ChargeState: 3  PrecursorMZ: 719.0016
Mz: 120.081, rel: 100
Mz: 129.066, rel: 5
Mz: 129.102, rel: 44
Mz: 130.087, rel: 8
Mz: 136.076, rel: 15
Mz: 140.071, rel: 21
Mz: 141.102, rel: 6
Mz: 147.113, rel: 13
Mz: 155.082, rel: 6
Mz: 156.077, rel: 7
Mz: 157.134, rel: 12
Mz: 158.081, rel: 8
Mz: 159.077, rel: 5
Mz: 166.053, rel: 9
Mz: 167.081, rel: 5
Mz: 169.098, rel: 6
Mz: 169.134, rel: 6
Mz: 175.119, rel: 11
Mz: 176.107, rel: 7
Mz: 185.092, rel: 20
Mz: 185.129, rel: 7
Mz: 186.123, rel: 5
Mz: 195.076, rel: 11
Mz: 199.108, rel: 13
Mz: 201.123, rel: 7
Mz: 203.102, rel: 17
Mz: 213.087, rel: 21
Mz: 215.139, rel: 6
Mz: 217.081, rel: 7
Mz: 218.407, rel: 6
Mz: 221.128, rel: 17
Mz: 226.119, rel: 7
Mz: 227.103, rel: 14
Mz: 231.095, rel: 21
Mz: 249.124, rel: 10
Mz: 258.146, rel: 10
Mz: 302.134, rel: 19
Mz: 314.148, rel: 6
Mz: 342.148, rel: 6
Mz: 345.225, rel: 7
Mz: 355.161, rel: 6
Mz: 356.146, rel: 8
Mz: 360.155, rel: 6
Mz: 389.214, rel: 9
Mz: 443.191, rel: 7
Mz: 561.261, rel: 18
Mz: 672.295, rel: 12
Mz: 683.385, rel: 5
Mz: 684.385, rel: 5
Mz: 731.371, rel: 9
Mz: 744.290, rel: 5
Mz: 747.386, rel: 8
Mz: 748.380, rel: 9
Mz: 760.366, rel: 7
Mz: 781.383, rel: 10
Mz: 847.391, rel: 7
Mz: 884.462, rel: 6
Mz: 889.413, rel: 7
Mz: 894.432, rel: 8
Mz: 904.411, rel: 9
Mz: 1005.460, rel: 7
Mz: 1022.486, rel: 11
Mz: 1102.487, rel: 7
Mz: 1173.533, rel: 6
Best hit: ETFTDATDRLTGSAQGDNQK
Chance of being right: 0.99
Modified residues: none
Chemical formula: C87H139N27O37
Calculated mass: 2153.9825 Da
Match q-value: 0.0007
Protein: White colony protein WHS11 (ALT_7554, A0AAN4TD00)
Position in protein: 31-50
Stretches of unproven order: E1-T2, T4-D5, A6-L10, S13-Q15, G16-D17, N18-Q19
Peak assignments: y(1) = 147.113, y(3) = 389.214, y(5) = 561.261, y(8) = 847.391, y(9) = 904.411, y(10) = 1005.460, y(15)++ = 781.383, y(17)++ = 889.413, b(2) = 231.095, y(1)-H2O = 129.102, y(1)-NH3 = 130.087, y(2)-NH3 = 258.146, y(6)-NH3 = 672.295, b(2)-H2O = 213.087, b(3)-H2O = 360.155, a(2) = 203.102, Imm-F = 120.081

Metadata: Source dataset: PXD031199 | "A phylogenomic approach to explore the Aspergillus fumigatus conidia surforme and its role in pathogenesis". The sample: material: conidial surface peptides (trypsin shaving); medium: potato dextrose agar. Proteins were proteolysed with trypsin. Spectra were acquired on Q Exactive HF.